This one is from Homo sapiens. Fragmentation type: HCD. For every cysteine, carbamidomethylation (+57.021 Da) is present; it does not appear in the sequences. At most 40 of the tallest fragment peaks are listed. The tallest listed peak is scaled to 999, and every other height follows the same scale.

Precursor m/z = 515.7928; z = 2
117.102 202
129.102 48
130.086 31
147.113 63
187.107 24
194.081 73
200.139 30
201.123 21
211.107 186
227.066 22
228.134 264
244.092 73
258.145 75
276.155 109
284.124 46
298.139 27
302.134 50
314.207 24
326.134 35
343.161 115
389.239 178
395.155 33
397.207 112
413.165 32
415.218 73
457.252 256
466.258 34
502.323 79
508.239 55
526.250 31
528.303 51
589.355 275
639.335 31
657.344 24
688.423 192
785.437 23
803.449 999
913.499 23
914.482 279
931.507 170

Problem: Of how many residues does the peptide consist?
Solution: Residues: 9.

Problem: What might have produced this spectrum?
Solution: VQDVSLLEK
Certainty: 0.99
Not ruled out: none found

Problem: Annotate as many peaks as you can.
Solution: {"y1": 147.113, "y2": 276.155, "y3": 389.239, "y4": 502.323, "y5": 589.355, "y6": 688.423, "y7": 803.449, "y8": 931.507, "y8++": 466.258, "b2": 228.134, "b3": 343.161, "y1-H2O": 129.102, "y1-NH3": 130.086, "y2-H2O": 258.145, "y7-H2O": 785.437, "y8-H2O": 913.499, "y8-NH3": 914.482, "y8-H2O++": 457.252, "b2-NH3": 211.107, "b3-NH3": 326.134, "a2": 200.139, "internal-VS": 187.107, "internal-SL": 201.123, "internal-QD": 244.092, "internal-DVS-H2O": 284.124, "internal-DVS": 302.134, "internal-SLL": 314.207, "internal-DVSL": 415.218}

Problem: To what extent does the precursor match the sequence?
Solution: Theory gives m/z 515.7926; the error is then +0.4 ppm.

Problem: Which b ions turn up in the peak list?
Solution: b2 and b3.

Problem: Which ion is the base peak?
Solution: You are looking at y7 at m/z 803.449, which corresponds to the last 7 residues (DVSLLEK), charge 1+.